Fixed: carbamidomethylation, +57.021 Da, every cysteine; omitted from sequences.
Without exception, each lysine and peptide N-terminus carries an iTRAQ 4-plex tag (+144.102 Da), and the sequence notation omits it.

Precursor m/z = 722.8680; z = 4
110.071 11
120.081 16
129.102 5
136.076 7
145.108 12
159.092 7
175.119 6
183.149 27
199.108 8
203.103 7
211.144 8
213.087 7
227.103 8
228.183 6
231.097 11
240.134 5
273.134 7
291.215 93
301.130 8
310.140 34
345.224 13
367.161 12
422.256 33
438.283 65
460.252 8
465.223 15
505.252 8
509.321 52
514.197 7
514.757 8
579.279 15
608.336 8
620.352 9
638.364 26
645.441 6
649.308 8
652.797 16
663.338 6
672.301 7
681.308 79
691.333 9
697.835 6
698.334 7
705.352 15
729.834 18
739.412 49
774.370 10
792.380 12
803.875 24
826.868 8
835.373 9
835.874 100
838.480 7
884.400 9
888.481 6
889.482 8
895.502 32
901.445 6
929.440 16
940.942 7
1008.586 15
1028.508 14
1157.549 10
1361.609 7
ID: SSWWTHVEM(ox)GPPDPILGVTEAFK
Reliability: near certain
Mods: oxidation on M9; Formula: C128[13C]6H198N30[15N]2O37S; Calculated monoisotopic mass: 2887.4458 Da; Error: -1.0 ppm; Bond coverage: 19 of 22; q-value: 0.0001; Species: Mus musculus; Cleavage: one end was not made by the enzyme; Order not shown by the fragments: S1-W3, P12-D13
Marked peaks: [(835.874, "b13++"), (291.215, "y1"), (681.308, "b10++"), (438.283, "y2"), (509.321, "y3"), (739.412, "y5"), (310.140, "internal PPD"), (895.502, "y7"), (183.149, "internal PI-CO"), (638.364, "y4"), (729.834, "b11++"), (120.081, "F immonium"), (652.797, "b9++"), (929.440, "b6"), (579.279, "b8++"), (465.223, "b6++"), (1008.586, "y8"), (1028.508, "b7"), (145.108, "whole tag"), (367.161, "internal GPPD"), (792.380, "b5"), (231.097, "internal TE"), (110.071, "H immonium"), (774.370, "b5-H2O"), (1157.549, "b8"), (620.352, "y4-H2O"), (884.400, "b14++"), (691.333, "b4"), (211.144, "internal PI"), (505.252, "b3"), (514.757, "b7++"), (826.868, "b13-H2O++"), (838.480, "y6"), (203.103, "internal TE-CO"), (672.301, "b10-H2O++"), (213.087, "internal PD"), (940.942, "b15++"), (159.092, "W immonium"), (1361.609, "b10"), (663.338, "a4"), (901.445, "a6")]

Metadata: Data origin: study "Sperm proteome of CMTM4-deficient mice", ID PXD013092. Sampled organism(s): Mus musculus. Experimental condition: material: sperm; itraq mix: Cmtm4 knockout and wild type. Digestion was done with trypsin. Spectra from Q Exactive.